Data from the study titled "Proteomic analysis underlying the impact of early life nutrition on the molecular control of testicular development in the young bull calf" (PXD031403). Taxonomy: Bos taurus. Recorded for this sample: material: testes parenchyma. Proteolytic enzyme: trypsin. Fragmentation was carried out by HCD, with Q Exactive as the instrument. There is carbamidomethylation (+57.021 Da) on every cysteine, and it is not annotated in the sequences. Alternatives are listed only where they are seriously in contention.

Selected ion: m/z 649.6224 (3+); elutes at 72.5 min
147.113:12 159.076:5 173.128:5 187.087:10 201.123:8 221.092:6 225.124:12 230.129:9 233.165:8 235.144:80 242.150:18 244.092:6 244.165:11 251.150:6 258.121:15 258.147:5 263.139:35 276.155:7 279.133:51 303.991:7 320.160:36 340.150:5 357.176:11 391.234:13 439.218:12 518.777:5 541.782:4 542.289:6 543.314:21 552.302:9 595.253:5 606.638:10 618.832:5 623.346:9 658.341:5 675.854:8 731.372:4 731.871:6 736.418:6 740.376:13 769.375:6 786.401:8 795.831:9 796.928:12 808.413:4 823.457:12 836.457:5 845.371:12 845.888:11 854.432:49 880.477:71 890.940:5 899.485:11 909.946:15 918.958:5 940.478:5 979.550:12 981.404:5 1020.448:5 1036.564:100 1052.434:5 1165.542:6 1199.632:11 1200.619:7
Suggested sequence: AWVWNTHADFADECPK (confidence 90%)
Mods: only the fixed ones
Precursor mass error: +1.9 ppm
Share of listed intensity explained: 9%
Bonds covered: 7 of 15
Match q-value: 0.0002
Protein match: Ran-specific GTPase-activating protein (RANBP1, Q3T0M7)
Protein's organism: Bos taurus
Observed mass: 1945.845 Da
Fragment ions:
- 147.113: y1
- 230.129: a2
- 244.165: y2
- 258.121: b2
- 595.253: y10^2+
- 795.831: y13^2+
- 845.371: y14^2+
- 981.404: y8
- 1052.434: y9
Likely co-fragmented peptide: LQDLENSLHLQDGPLEK, 3+, precursor 650.34. Ions: b2 242.150, y2 276.155, b3 357.176, y5 543.314, y6 658.341, y7 786.401, y8 899.485